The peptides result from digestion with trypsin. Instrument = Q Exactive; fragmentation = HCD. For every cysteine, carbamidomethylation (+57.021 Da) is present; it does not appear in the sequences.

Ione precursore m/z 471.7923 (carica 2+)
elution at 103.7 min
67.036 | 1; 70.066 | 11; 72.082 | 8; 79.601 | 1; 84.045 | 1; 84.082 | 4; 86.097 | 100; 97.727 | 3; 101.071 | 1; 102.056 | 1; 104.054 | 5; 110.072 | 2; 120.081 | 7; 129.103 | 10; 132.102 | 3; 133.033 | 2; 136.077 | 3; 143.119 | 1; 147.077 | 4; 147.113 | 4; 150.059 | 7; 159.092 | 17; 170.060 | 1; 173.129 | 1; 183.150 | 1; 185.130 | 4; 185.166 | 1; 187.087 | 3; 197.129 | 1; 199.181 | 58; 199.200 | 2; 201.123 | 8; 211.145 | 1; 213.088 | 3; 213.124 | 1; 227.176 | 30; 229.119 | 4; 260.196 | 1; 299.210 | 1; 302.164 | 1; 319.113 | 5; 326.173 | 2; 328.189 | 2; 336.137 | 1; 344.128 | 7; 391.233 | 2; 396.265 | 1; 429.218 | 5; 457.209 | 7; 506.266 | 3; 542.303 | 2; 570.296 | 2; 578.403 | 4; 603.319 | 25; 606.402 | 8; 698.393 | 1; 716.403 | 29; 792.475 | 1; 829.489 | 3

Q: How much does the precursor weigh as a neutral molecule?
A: The neutral mass is 941.570 Da, from (m/z − 1.00728) × 2.

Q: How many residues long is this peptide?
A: Number of residues: 8.

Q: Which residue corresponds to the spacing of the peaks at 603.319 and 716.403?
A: With a residue mass of 113.084, leucine or isoleucine (L/I) matches the gap of 113.084.

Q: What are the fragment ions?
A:
147.11: y1 +K
260.20: y2 +L
506.27: y4 +DM
603.32: y5 +P
302.16: y5 2+
716.40: y6 +L
829.49: y7 +I
227.18: b2 +LI
129.10: y1-H2O
698.39: y6-H2O
199.18: a2
183.15: int(LP-CO)
211.15: int(LP)
213.09: int(PD)
326.17: int(LPD)
344.13: int(PDM)
457.21: int(LPDM)
70.07: imm(P)
84.08: imm(K-NH3)
86.10: imm(L/I)
104.05: imm(M)

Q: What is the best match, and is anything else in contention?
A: LILPDMLK - very high, 99%

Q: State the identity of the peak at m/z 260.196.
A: The m/z 260.196 peak is y2, meaning the last 2 residues (LK), charge 1+.

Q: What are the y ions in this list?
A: y1, y2, y4, y5, y6 and y7.